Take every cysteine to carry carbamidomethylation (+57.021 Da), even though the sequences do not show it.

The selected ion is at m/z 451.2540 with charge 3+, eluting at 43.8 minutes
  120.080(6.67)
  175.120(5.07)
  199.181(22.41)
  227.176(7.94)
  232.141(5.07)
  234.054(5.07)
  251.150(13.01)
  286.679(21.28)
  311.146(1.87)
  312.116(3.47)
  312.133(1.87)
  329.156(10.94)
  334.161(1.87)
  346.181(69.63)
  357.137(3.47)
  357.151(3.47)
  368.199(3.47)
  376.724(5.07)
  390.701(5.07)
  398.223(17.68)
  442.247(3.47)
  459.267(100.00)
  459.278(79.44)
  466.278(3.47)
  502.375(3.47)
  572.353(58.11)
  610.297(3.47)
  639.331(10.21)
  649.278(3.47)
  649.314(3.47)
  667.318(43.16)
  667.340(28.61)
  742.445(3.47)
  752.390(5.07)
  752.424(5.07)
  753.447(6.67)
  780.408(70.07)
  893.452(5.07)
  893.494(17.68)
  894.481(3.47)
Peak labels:
y1: 175.120
y2: 232.141
y3: 346.181
y4: 459.267
y5: 572.353
y5++: 286.679
y7: 742.445
b2: 251.150
b3: 398.223
b5: 610.297
b6: 667.318
b6++: 334.161
b7: 780.408
b7++: 390.701
b8: 893.494
y3-NH3: 329.156
y4-NH3: 442.247
b6-H2O: 649.314
a6: 639.331
int IL-CO: 199.181
int IL: 227.176
F immonium: 120.080
Matches:
- LHFPDGILINGR, 99%
Modified residues: none
Calculated mass: 1350.7408 Da
Precursor mass error: -0.5 ppm
Matched intensity: 74%
Precursor neutral mass: 1350.740 Da

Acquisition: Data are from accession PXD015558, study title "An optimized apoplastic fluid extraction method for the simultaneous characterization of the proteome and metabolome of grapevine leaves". Source organism: Vitis vinifera. Conditions of this sample: material: leaf apoplastic fluid; extract: apoplastic proteins, methanol/ammonium acetate precipitated, in-gel trypsin digest. Protein digestion was performed with trypsin. Data acquired on TripleTOF 6600.